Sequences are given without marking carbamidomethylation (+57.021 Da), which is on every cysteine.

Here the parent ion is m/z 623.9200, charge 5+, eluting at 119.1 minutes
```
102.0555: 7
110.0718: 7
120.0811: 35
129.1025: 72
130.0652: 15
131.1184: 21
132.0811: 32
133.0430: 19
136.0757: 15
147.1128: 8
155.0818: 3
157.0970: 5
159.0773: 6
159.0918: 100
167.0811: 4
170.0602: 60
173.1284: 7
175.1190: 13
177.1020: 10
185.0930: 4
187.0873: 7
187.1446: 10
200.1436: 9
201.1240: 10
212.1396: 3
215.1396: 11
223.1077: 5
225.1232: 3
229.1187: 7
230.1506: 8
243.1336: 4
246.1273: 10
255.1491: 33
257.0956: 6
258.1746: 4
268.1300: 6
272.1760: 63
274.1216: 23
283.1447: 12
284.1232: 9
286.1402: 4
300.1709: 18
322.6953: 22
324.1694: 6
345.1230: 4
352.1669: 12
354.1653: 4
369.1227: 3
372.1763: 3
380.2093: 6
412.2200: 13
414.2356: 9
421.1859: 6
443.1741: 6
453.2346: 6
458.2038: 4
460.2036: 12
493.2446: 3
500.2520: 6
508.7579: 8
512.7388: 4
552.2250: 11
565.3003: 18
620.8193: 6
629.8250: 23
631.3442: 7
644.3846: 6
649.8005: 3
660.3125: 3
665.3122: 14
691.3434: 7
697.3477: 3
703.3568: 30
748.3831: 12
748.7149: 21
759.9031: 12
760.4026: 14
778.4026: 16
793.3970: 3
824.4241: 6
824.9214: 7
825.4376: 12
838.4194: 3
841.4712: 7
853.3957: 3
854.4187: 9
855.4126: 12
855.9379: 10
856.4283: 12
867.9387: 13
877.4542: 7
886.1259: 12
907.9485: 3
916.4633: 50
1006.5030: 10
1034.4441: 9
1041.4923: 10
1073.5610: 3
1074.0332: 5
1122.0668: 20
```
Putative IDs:
* WLCPSTKPGEKPSELFELQEDEALRR, 0.99
Mods: only the fixed ones
Theoretical neutral mass: 3114.5444 Da
Intensity explained: 56%
Backbone bonds with an ion: 15 of 25
Observed mass: 3114.564 Da
Order not fixed by the main ion series: W1-L2, P4-K7, P8-K11, Q19-E20, A23-R25
Fragment ions: imm. E at 102.06, imm. F at 120.08, imm. C(cam) at 133.04, internal-PG at 155.08, internal-PS-CO at 157.10, imm. W at 159.09, internal-PS-H2O at 167.08, y(1) at 175.12, internal-PS at 185.09, internal-TK-H2O at 212.14, internal-EL-CO at 215.14, internal-EL-H2O at 225.12, internal-TK at 230.15, internal-EL at 243.13, internal-LC-CO at 246.13, y(4)^2+ at 258.17, internal-PST-H2O at 268.13, a(2) at 272.18, internal-LC at 274.12, internal-PGE at 284.12, internal-PST at 286.14, b(2) at 300.17, y(5)^2+ at 322.70, internal-CPS at 345.12, y(6)^2+ at 380.21, internal-KPGE at 412.22, internal-PSTK at 414.24, internal-LCPS at 458.20, b(3) at 460.20, y(8)-NH3^2+ at 500.25, y(8)^2+ at 508.76, y(9)^2+ at 565.30, y(10)-H2O^2+ at 620.82, y(10)^2+ at 629.83, y(5) at 644.38, b(12)^2+ at 691.34, y(11)^2+ at 703.36, y(19)^3+ at 748.38, y(19)^3+ isotope at 748.71, y(12)^2+ at 759.90, y(12)^2+ isotope at 760.40, y(13)^2+ at 824.42, y(13)^2+ isotope at 824.92, b(7)-H2O at 855.41, b(15)^2+ at 855.94, y(14)^2+ at 867.94, y(23)^3+ at 886.13, y(15)-NH3^2+ at 907.95, y(15)^2+ at 916.46, y(19)^2+ at 1122.07

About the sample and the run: The sample is from Homo sapiens. Experimental condition: strain: MCF7; material: cell line. Protease: trypsin. Fragmentation technique: HCD.